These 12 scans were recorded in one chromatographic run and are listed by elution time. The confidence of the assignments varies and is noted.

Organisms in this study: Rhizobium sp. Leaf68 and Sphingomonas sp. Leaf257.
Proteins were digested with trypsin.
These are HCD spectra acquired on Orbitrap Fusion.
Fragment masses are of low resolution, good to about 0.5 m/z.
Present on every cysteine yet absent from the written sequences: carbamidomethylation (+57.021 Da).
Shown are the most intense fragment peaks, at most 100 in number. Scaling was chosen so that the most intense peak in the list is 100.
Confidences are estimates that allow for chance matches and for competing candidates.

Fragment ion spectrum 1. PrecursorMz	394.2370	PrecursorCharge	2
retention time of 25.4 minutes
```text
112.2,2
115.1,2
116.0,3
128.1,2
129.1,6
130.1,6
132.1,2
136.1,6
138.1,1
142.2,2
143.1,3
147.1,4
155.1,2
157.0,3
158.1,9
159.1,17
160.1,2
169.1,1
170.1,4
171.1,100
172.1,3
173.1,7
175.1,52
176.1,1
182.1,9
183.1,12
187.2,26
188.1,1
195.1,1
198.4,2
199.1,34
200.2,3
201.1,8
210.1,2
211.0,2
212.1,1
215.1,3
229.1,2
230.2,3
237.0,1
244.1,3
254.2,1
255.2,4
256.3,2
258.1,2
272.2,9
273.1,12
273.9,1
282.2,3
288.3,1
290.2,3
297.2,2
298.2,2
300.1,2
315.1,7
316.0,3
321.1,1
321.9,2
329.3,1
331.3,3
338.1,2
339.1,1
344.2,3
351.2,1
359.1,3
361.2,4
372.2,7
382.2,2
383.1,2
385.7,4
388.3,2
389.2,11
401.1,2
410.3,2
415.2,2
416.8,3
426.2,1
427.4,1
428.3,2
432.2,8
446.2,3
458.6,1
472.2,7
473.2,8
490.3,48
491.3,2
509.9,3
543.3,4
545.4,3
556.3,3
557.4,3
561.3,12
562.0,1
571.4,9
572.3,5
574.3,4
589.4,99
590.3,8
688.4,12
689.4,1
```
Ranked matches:
1. VVVTVDR | fairly high
Elemental formula: C34H62N10O11 | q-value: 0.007 | Source protein: Beta-ketoacyl-[acyl-carrier-protein] synthase III (fabH, A0ABU5LRG8)
Labelled peaks: 158.1 [y1-NH3+]; 171.1 [a2+]; 175.1 [y1+]; 182.1 [b2-NH3+]; 199.1 [b2+]; 272.2 [y2-H2O+]; 273.1 [y2-NH3+]; 290.2 [y2+]; 298.2 [b3+]; 372.2 [y3-NH3+]; 389.2 [y3+]; 472.2 [y4-H2O+]; 473.2 [y4-NH3+]; 490.3 [y4+]; 491.3 [y4+ 13C]; 571.4 [y5-H2O+]; 589.4 [y5+]; 590.3 [y5+ 13C]; 688.4 [y6+]; 689.4 [y6+ 13C]

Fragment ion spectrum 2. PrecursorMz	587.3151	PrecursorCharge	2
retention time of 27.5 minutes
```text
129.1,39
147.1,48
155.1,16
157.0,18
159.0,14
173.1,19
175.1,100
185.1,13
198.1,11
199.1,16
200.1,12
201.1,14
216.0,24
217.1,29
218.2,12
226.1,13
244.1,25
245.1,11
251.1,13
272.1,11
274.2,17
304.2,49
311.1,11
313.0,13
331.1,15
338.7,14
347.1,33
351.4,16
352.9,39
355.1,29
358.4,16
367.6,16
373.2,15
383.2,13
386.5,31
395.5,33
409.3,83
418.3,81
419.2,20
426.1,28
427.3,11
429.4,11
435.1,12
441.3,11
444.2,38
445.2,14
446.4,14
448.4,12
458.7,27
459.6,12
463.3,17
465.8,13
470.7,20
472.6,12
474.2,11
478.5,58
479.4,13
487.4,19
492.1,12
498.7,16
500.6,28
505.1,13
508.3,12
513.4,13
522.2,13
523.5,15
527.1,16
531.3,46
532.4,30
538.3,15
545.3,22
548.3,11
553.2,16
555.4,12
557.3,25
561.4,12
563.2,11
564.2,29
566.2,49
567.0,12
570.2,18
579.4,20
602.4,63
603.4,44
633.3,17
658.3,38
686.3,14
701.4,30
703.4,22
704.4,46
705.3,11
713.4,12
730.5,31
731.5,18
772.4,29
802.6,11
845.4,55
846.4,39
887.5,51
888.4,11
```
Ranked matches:
1. LSQDQALATAR | high
Elemental formula: C48H84N16O18 | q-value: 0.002
Labelled peaks: 173.1 [a2+]; 175.1 [y1+]; 201.1 [b2+]; 311.1 [b3-H2O+]; 347.1 [y3+]; 418.3 [y4+]; 419.2 [y4+ 13C]; 426.1 [b4-H2O+]; 444.2 [b4+]; 445.2 [b4+ 13C]; 531.3 [y5+]; 602.4 [y6+]; 713.4 [y7-NH3+]; 730.5 [y7+]; 731.5 [y7+ 13C]; 845.4 [y8+]

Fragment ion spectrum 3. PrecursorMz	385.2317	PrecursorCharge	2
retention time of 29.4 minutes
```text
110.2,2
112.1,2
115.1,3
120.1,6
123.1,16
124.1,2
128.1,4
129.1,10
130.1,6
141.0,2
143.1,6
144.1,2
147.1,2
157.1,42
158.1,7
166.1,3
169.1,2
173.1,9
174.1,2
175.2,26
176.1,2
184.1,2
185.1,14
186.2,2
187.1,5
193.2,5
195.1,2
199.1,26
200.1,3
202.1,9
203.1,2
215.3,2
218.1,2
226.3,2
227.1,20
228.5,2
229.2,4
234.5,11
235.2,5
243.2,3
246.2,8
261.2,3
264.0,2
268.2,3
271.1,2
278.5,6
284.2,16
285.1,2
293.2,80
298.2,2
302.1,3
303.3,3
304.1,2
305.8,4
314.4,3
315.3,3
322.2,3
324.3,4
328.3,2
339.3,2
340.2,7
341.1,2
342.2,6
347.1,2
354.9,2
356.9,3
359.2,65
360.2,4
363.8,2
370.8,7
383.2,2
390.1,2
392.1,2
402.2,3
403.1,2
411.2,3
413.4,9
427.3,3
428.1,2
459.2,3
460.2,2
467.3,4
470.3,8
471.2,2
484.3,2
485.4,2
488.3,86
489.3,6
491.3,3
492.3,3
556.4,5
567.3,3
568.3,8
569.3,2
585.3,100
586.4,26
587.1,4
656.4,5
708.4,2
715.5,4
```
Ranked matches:
1. LAPELAR | medium
2. IAPELAR | very low
These differ only by I and L, which have the same mass.
Labelled peaks (best match): 157.1 [a2+ or y1-H2O+]; 175.2 [y1+]; 185.1 [b2+]; 246.2 [y2+]; 284.2 [y5-H2O++]; 293.2 [y5++]; 342.2 [y3-NH3+]; 359.2 [y3+]; 360.2 [y3+ 13C]; 411.2 [b4+]; 470.3 [y4-H2O+]; 488.3 [y4+]; 489.3 [y4+ 13C]; 568.3 [y5-NH3+]; 569.3 [y5-NH3+ 13C]; 585.3 [y5+]; 586.4 [y5+ 13C]; 656.4 [y6+]

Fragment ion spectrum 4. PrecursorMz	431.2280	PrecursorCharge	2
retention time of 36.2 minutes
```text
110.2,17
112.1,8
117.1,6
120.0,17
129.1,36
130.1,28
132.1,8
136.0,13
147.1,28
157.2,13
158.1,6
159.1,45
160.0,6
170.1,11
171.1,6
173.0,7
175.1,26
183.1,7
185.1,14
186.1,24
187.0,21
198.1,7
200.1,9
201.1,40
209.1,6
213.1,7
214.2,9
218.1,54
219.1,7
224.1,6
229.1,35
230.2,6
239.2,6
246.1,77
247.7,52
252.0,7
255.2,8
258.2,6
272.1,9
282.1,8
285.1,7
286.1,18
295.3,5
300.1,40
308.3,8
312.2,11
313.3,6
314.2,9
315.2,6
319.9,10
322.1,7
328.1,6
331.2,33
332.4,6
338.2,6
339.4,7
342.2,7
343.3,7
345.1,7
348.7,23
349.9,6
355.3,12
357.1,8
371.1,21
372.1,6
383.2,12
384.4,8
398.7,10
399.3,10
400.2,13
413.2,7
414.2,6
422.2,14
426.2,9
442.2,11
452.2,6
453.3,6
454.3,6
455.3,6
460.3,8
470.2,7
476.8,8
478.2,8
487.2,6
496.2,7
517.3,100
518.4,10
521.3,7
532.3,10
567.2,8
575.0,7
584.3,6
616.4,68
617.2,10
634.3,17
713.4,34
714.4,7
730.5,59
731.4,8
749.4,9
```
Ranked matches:
1. MNVGELAK | high
Elemental formula: C36H64N10O12S | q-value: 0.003 | Source protein: HU family DNA-binding protein (HKX05_16485, A0A7Y7URV5)
Labelled peaks: 129.1 [y1-H2O+]; 147.1 [y1+]; 200.1 [y2-H2O+]; 218.1 [y2+]; 229.1 [b2-NH3+]; 246.1 [b2+]; 314.2 [y3-NH3+]; 328.1 [b3-NH3+]; 331.2 [y3+]; 345.1 [b3+]; 422.2 [precursor-H2O++]; 442.2 [y4-H2O+]; 460.3 [y4+]; 517.3 [y5+]; 518.4 [y5+ 13C]; 616.4 [y6+]; 617.2 [y6+ 13C]; 730.5 [y7+]; 731.4 [y7+ 13C]

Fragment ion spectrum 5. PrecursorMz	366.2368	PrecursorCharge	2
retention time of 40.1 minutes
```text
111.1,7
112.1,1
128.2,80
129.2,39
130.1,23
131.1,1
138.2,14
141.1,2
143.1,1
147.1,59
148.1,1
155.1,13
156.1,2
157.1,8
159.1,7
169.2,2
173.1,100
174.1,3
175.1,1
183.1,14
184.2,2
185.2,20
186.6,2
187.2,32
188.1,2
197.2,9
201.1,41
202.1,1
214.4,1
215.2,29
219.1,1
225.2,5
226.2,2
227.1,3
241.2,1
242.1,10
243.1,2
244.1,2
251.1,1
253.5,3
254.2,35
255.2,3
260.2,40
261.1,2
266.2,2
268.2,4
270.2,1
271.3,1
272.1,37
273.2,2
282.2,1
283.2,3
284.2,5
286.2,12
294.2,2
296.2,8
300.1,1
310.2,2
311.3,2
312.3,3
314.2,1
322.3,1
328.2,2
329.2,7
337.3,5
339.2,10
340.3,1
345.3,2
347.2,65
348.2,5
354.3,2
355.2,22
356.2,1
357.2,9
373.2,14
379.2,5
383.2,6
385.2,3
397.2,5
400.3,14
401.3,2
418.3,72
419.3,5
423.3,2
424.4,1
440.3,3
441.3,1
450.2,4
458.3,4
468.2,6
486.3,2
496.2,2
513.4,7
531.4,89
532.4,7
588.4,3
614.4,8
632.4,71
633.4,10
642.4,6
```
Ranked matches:
1. VTLASLK | fairly high
Elemental formula: C33H62N8O10 | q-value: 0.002
Labelled peaks: 147.1 [y1+]; 173.1 [a2+]; 183.1 [b2-H2O+]; 201.1 [b2+]; 242.1 [y2-H2O+]; 260.2 [y2+]; 286.2 [a3+]; 296.2 [b3-H2O+]; 329.2 [y3-H2O+]; 347.2 [y3+]; 385.2 [b4+]; 400.3 [y4-H2O+]; 418.3 [y4+]; 419.3 [y4+ 13C]; 513.4 [y5-H2O+]; 531.4 [y5+]; 532.4 [y5+ 13C]; 614.4 [y6-H2O+]; 632.4 [y6+]; 633.4 [y6+ 13C]

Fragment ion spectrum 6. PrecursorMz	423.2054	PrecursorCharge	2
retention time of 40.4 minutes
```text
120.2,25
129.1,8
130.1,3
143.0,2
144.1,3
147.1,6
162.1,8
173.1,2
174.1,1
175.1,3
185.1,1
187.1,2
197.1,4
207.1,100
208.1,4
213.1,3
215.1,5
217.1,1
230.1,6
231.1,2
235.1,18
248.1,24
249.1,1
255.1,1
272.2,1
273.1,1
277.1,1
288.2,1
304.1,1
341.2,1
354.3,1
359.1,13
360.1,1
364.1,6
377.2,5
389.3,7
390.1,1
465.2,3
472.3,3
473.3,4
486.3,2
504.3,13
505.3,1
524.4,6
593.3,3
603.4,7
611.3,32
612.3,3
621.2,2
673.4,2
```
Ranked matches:
1. SFSFETK | fairly high
Elemental formula: C39H56N8O13 | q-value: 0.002
Labelled peaks: 120.2 [imm. F]; 129.1 [y1-H2O+]; 147.1 [y1+]; 207.1 [a2+]; 230.1 [y2-H2O+]; 235.1 [b2+]; 248.1 [y2+]; 359.1 [y3-H2O+]; 360.1 [y3-H2O+ 13C]; 377.2 [y3+]; 524.4 [y4+]; 593.3 [y5-H2O+]; 611.3 [y5+]; 612.3 [y5+ 13C]

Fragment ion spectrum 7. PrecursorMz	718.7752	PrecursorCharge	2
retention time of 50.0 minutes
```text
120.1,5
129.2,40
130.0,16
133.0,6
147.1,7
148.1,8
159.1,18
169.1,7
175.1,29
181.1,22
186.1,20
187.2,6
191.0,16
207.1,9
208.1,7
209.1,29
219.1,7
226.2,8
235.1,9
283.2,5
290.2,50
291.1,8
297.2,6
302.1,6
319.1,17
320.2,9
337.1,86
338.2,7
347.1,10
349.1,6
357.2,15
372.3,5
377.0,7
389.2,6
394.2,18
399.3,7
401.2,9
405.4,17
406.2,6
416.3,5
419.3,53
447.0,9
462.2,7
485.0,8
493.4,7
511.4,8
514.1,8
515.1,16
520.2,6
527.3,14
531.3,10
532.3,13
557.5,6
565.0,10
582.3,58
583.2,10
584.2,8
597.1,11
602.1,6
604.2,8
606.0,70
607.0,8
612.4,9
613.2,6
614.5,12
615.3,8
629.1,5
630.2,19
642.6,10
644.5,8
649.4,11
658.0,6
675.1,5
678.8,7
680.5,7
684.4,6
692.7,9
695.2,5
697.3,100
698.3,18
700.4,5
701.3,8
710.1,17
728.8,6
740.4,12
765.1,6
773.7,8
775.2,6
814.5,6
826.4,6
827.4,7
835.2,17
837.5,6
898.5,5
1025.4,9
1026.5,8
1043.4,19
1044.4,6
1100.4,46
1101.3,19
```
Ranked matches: unassigned

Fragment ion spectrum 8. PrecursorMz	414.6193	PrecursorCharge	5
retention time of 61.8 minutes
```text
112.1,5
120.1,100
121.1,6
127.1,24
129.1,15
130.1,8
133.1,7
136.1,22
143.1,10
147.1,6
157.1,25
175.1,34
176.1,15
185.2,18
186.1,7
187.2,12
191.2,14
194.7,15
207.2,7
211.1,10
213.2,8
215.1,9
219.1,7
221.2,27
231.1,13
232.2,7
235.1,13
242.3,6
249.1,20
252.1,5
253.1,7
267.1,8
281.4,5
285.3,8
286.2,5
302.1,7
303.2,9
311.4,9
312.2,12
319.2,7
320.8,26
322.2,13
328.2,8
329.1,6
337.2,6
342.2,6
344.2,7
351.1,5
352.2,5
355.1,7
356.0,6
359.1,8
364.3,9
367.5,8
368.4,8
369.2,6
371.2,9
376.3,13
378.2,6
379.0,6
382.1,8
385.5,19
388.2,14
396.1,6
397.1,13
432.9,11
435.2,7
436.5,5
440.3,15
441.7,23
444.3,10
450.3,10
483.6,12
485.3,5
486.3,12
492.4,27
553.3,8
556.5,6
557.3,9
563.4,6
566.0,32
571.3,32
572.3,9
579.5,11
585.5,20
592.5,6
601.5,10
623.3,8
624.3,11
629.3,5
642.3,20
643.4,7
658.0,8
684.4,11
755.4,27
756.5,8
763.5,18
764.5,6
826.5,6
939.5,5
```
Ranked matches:
1. LAMARPDIAFTLEHDGRR | high
Elemental formula: C89H145N29O26S | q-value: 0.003 | Source protein: DNA mismatch repair protein MutL (mutL, A0A7Y7UQE1)
Labelled peaks: 120.1 [imm. F]; 157.1 [a2+ or y1-H2O+]; 175.1 [y1+]; 185.2 [b2+]; 320.8 [b6++ or y5++]; 371.2 [y3-NH3+]; 388.2 [y3+]; 485.3 [y4-H2O+]; 492.4 [y8++]; 566.0 [y9++]; 585.5 [b11-H2O++ or y15+++]; 601.5 [y10++]; 658.0 [y11++]; 755.4 [b7+]; 756.5 [b7+ 13C]; 939.5 [b9+]

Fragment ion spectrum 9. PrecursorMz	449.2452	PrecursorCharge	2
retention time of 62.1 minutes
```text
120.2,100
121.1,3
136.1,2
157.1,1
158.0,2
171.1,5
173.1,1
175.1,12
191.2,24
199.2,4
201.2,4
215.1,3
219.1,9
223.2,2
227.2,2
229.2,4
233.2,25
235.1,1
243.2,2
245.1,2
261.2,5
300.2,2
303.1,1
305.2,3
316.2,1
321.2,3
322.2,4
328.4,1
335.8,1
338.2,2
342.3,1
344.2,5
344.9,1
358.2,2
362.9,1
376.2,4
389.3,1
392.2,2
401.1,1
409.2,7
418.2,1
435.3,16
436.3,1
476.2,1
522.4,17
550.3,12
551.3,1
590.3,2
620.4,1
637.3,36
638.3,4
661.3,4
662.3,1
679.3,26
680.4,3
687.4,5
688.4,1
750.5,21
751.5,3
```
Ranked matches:
1. FLDIAYR | fairly high
Elemental formula: C43H64N10O11 | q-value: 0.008
Labelled peaks: 158.0 [y1-NH3+]; 175.1 [y1+]; 233.2 [a2+]; 243.2 [b2-H2O+]; 261.2 [b2+]; 321.2 [y2-NH3+]; 376.2 [b3+]; 392.2 [y3-NH3+]; 409.2 [y3+]; 522.4 [y4+]; 637.3 [y5+]; 638.3 [y5+ 13C]; 750.5 [y6+]; 751.5 [y6+ 13C]

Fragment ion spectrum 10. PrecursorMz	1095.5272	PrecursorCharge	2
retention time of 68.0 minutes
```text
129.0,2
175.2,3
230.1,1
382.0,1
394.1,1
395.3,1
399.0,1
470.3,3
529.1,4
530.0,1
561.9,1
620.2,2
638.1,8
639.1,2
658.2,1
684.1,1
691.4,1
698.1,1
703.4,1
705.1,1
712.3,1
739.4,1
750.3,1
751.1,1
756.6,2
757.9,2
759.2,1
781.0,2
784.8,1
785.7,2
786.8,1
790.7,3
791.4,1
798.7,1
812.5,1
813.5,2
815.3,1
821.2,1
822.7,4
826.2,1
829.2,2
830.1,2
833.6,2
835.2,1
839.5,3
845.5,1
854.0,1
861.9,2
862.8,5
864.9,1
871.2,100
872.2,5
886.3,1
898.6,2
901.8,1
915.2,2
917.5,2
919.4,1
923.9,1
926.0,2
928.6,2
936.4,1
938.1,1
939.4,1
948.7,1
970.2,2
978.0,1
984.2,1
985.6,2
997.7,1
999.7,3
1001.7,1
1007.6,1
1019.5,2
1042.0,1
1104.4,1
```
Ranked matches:
1. DQQTEARTAMRAAAAAGEANR as its M+1 isotope | very low
Labelled peaks: 175.2 [y1+]; 822.7 [b16++]

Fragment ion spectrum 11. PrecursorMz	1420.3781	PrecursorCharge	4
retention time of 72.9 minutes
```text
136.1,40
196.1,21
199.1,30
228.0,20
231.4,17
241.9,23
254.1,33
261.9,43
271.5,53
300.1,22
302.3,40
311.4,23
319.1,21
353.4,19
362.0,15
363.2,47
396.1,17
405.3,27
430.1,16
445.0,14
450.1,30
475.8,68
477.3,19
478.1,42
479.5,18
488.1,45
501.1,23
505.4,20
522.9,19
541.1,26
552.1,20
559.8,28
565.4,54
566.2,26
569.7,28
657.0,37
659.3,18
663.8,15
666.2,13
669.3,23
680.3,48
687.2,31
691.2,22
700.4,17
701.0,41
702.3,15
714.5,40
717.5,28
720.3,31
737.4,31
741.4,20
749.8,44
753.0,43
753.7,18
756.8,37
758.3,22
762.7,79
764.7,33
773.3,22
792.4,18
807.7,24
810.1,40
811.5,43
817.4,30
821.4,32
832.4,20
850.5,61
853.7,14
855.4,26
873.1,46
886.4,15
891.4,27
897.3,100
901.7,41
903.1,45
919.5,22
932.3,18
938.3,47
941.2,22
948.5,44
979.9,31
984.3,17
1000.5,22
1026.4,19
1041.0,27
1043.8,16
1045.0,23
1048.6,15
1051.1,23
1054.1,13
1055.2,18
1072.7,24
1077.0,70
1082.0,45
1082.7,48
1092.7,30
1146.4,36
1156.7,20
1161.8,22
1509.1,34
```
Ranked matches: no confident match

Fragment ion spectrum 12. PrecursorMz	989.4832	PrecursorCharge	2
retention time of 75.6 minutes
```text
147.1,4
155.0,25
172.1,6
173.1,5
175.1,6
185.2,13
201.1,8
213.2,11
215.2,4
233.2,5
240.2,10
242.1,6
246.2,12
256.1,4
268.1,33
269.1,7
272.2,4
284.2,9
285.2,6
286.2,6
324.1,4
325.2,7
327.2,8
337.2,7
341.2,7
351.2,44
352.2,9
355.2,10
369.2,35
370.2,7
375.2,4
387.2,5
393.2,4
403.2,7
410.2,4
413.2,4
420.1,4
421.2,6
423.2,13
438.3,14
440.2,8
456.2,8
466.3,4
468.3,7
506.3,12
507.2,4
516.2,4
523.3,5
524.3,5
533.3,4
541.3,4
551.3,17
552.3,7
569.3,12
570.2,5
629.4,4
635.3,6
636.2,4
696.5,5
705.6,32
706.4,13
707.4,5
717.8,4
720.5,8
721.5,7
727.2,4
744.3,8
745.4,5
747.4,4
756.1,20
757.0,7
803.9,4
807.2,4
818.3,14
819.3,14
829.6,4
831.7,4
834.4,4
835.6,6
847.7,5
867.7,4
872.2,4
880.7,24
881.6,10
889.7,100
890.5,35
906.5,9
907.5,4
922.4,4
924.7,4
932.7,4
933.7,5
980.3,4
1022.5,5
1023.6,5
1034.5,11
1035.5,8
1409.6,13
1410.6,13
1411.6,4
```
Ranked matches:
1. ISPGLTPYDQSLAEMEAR | high
Elemental formula: C85H136N22O30S | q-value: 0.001 | Source protein: Octanoyltransferase (lipB, A0A147IND1)
Labelled peaks: 175.1 [y1+]; 201.1 [b2+]; 246.2 [y2+]; 327.2 [a4+]; 337.2 [b4-H2O+]; 355.2 [b4+]; 375.2 [y3+]; 440.2 [a5+]; 468.3 [b5+]; 506.3 [y4+]; 507.2 [y4+ 13C]; 541.3 [a6+]; 551.3 [b6-H2O+]; 552.3 [b6-H2O+ 13C]; 569.3 [b6+]; 570.2 [b6+ 13C]; 635.3 [y5+]; 705.6 [y12++]; 706.4 [y6+]; 707.4 [y6+ 13C]; 756.1 [y13++]; 829.6 [b8+]; 889.7 [y16++]; 906.5 [y8+]; 907.5 [y8+ 13C]; 1034.5 [y9+]; 1035.5 [y9+ 13C]; 1409.6 [y12+]; 1410.6 [y12+ 13C]